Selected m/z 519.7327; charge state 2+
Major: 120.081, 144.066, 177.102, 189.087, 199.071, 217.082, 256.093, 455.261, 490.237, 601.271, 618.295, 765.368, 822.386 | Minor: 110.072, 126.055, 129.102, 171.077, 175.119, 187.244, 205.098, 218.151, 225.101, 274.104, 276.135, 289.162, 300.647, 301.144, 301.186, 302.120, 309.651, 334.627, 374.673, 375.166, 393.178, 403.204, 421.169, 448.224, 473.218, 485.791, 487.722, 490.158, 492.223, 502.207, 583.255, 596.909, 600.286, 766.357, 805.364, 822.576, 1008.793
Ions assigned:
120.081: F immonium
175.119: y1
177.102: int GF-CO
189.087: a2
199.071: b2-H2O
205.098: int GF
217.082: b2
256.093: b3-H2O
274.104: b3
276.135: int FQ
289.162: y2
300.647: y5-H2O++
309.651: y5++
374.673: y6-NH3++
393.178: a4
403.204: y3
421.169: b4
490.237: y4
600.286: y5-H2O
601.271: y5-NH3
618.295: y5
765.368: y6
805.364: y7-NH3
822.386: y7
Match: DTGFQSNNR
Confidence in the match: 0.99
Not ruled out: n/a
Mods: none
Elemental formula: C41H63N15O17
Mass error: -1.7 ppm
Cleavages seen: 7 of 8
Source protein: Uncharacterized protein (RvY_01002-1, A0A1D1UES0)
Residues: 272-280
Protein's organism: Ramazzottius varieornatus
Order not shown by the fragments: D1-T2

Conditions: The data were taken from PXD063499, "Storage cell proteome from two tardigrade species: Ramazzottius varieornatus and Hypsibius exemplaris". The study covers Ramazzottius varieornatus and Hypsibius exemplaris. Enzymatic digestion was performed using trypsin. The instrument in this experiment was Orbitrap Exploris 480; ions were fragmented by HCD.